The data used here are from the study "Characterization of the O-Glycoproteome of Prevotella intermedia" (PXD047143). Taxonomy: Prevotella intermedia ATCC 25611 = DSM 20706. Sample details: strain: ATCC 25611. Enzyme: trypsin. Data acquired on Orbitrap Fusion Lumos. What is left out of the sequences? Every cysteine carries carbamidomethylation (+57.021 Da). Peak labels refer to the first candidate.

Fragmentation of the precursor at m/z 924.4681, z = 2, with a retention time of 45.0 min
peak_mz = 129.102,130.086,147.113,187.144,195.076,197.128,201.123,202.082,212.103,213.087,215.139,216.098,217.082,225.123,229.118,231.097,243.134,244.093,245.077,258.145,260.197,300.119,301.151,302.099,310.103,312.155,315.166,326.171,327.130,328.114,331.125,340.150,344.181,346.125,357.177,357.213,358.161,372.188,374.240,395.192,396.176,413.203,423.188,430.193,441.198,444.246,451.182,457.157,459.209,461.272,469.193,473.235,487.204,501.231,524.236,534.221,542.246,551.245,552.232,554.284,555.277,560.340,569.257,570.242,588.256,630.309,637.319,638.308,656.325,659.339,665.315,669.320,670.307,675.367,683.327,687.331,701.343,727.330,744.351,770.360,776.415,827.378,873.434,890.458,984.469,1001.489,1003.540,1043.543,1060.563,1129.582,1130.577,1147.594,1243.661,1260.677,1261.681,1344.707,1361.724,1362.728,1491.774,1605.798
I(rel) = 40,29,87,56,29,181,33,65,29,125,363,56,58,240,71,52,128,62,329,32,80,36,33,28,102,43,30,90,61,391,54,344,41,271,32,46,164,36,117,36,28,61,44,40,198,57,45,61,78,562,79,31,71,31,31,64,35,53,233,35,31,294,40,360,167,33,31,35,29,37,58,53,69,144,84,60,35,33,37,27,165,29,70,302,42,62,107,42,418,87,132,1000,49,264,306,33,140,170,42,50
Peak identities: y1 at 147.113 | y2 at 260.197 | y3 at 374.240 | y4 at 461.272 | y5 at 560.340 | y6 at 675.367 | y7 at 776.415 | y8 at 890.458 | y9 at 1003.540 | y10 at 1060.563 | y11 at 1147.594 | y12 at 1260.677 | y13 at 1361.724 | y15 at 1605.798 | b2 at 243.134 | b3 at 358.161 | b4 at 487.204 | b5 at 588.256 | y1-H2O at 129.102 | y1-NH3 at 130.086 | y3-NH3 at 357.213 | y4-NH3 at 444.246 | y8-NH3 at 873.434 | y10-NH3 at 1043.543 | y11-H2O at 1129.582 | y11-NH3 at 1130.577 | y12-NH3 at 1243.661 | y13-NH3 at 1344.707 | b2-H2O at 225.123 | b3-H2O at 340.150 | b4-H2O at 469.193 | b5-H2O at 570.242 | b6-H2O at 683.327 | b7-H2O at 770.360 | b8-H2O at 827.378 | a2 at 215.139 | a4 at 459.209 | internal-IS at 201.123 | internal-SN at 202.082 | internal-Q(deam)T-H2O at 213.087 | internal-NT at 216.098 | internal-TD at 217.082 | internal-LD at 229.118 | internal-Q(deam)T at 231.097 | internal-DQ(deam) at 245.077 | internal-ISG at 258.145 | internal-VSN at 301.151 | internal-SNL at 315.166 | internal-Q(deam)TI-H2O at 326.171 | internal-DQ(deam)T-H2O at 328.114 | internal-NTD at 331.125 | internal-Q(deam)TI at 344.181 | internal-DQ(deam)T at 346.125 | internal-SGLN at 372.188 | internal-NTDV at 430.193 | y12 isotope at 1261.681 | y13 isotope at 1362.728
Top hit: ELDQ(deam)TISGLNTDVSNLK - 0.99
Mods: deamidation on Q4
Monoisotopic mass: 1846.9160 Da
Intensity explained: 79%
Bonds covered: 15 of 16
Neutral mass: 1846.922 Da
Residues whose order the peaks leave open: E1-L2